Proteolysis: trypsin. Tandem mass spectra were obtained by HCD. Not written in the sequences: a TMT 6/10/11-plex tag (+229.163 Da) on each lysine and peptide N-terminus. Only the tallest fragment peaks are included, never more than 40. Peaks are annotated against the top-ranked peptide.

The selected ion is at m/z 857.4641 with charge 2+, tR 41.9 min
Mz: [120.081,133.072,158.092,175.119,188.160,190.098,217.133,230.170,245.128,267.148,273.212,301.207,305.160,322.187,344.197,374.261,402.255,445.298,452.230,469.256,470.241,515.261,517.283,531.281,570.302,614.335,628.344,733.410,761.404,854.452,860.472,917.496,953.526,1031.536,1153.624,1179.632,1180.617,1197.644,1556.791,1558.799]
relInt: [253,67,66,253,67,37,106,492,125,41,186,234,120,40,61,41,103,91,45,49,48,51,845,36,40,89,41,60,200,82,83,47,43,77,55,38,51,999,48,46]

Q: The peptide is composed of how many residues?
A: A total of 13 residues.

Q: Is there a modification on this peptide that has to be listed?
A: No, none.

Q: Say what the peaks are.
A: 175.119 y1+, 322.187 y2+, 469.256 y3+, 570.302 y4+, 854.452 y7+, 953.526 y8+, 1197.644 y10+, 301.207 b1+, 402.255 b2+, 517.283 b3+, 614.335 b4+, 761.404 b5+, 860.472 b6+, 917.496 b7+, 1031.536 b8+, 158.092 y1-NH3+, 305.160 y2-NH3+, 452.230 y3-NH3+, 1179.632 y10-H2O+, 1180.617 y10-NH3+, 273.212 a1+, 374.261 a2+, 733.410 a5+, 217.133 internal PF-CO, 245.128 internal PF, 344.197 internal PFV, 515.261 internal PFVGN, 628.344 internal PFVGNL, 120.081 F immonium, 230.170 cleaved tag

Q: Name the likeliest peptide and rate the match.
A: ATDPFVGNLTFFR
Confidence in the match: 99%
Also possible: none found

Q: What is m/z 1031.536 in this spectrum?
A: m/z 1031.536: b8+, the first 8 residues (ATDPFVGN), charge 1+.

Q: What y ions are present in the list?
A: y1, y2, y3, y4, y7, y8 and y10.